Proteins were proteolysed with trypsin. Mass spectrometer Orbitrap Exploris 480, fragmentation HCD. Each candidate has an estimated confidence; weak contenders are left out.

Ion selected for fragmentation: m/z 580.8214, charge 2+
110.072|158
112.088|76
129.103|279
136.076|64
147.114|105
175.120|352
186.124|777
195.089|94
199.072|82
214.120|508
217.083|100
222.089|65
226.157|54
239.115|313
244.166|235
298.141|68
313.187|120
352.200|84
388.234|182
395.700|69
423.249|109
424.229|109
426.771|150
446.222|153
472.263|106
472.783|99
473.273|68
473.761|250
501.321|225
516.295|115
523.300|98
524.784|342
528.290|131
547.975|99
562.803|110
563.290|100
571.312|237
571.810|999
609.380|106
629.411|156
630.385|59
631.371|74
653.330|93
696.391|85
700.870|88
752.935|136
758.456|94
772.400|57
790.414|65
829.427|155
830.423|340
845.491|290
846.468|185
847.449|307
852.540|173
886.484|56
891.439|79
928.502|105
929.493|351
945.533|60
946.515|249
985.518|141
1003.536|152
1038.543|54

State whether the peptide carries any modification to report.
None to report.

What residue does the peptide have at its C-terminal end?
Arginine, R.

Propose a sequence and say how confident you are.
- ESVSEKLGVGR (secure)

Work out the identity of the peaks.
175.120 = y1 +R; 388.234 = y4 +GVG; 501.321 = y5 +L; 629.411 = y6 +K; 758.456 = y7 +E; 845.491 = y8 +S; 423.249 = y8^2; 472.783 = y9^2 +V; 516.295 = y10^2 +S; 217.083 = b2 +ES; 830.423 = b8; 929.493 = b9 +V; 199.072 = b2-H2O; 298.141 = b3-H2O; 571.810 = parent-H2O^2; 214.120 = internal GVG; 112.088 = imm R-NH3

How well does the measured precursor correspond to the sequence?
Error in ppm: +7.4 (calculated m/z 580.8171).

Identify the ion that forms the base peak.
The annotation at m/z 571.810 is parent-H2O^2, which stands for the whole peptide after loss of water.

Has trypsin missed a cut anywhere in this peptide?
The enzyme failed to cut after K6, giving a count of 1.

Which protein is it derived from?
NADH-quinone oxidoreductase subunit E (SAMN02745219_03255, A0A1M6LVU2, Desulfofundulus thermosubterraneus), residues 102 to 112.